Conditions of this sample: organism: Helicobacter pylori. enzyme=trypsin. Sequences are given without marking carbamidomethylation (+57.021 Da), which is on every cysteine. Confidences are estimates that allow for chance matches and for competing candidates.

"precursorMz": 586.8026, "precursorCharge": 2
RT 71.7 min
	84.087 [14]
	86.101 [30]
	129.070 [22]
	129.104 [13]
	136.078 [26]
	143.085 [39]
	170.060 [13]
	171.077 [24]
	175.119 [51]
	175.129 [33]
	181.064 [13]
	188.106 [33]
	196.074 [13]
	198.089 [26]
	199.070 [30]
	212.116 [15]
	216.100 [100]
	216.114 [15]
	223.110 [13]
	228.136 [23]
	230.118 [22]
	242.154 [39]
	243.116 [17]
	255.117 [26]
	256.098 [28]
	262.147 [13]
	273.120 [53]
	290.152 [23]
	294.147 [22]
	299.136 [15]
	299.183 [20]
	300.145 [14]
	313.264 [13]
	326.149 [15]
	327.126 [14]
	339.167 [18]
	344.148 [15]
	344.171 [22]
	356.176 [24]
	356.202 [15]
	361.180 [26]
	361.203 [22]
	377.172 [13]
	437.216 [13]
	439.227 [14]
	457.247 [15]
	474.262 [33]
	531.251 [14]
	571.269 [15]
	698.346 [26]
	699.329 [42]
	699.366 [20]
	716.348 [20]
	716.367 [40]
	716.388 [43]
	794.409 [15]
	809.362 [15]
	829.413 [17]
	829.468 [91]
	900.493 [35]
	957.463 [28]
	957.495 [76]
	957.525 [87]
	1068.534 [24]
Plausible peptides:
1) NTGAIQNLADR (prob. 65%)
2) NTGALQNLADR (prob. 35%)
Interpreted peaks, taking the likeliest candidate: 175.119 -> y1; 361.180 -> y3; 474.262 -> y4; 716.367 -> y6; 829.468 -> y7; 900.493 -> y8; 957.525 -> y9; 216.100 -> b2; 273.120 -> b3; 457.247 -> b5; 699.329 -> b7; 698.346 -> y6-H2O; 198.089 -> b2-H2O; 199.070 -> b2-NH3; 256.098 -> b3-NH3; 326.149 -> b4-H2O; 327.126 -> b4-NH3; 439.227 -> b5-H2O; 794.409 -> b8-H2O; 188.106 -> a2; 228.136 -> internal NL